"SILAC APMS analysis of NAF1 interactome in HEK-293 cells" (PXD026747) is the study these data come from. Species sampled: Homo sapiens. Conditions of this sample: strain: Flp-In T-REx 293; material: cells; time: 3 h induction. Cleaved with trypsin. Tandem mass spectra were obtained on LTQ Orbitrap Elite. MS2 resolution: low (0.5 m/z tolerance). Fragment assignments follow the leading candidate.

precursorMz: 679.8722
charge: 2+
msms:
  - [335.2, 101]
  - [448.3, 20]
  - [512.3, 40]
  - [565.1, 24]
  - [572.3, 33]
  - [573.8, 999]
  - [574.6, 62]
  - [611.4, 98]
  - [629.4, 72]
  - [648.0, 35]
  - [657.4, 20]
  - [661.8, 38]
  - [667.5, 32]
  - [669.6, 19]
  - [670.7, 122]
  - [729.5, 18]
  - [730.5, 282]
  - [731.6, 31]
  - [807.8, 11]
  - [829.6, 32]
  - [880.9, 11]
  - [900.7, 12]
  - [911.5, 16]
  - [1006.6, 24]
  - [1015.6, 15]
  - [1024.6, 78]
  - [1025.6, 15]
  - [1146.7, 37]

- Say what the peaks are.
  y3 +PGR(+6.02) (335.2) | y4 +I (448.3) | y7 +PNA (730.5) | y8 +V (829.6) | y11^2 +IDA (565.1) | b6 (629.4) | b9 +PNA (911.5) | b10 +I (1024.6) | b5-H2O (512.3) | b6-H2O (611.4) | b10-H2O (1006.6) | parent-H2O^2 (670.7) | y7 isotope (731.6) | b10 isotope (1025.6)

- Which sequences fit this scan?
  #1 ETIDAVPNAIPGR(+6.02) - confident, 99%

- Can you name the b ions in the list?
  b6, b9 and b10.

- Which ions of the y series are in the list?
  y3, y4, y7, y8 and y11.

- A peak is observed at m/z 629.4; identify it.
  The peak at m/z 629.4 comes from b6, that is, the first 6 residues (ETIDAV), charge 1+.

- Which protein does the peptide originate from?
  BUB3-interacting and GLEBS motif-containing protein ZNF207 (ZNF207, O43670), residues 60 to 72.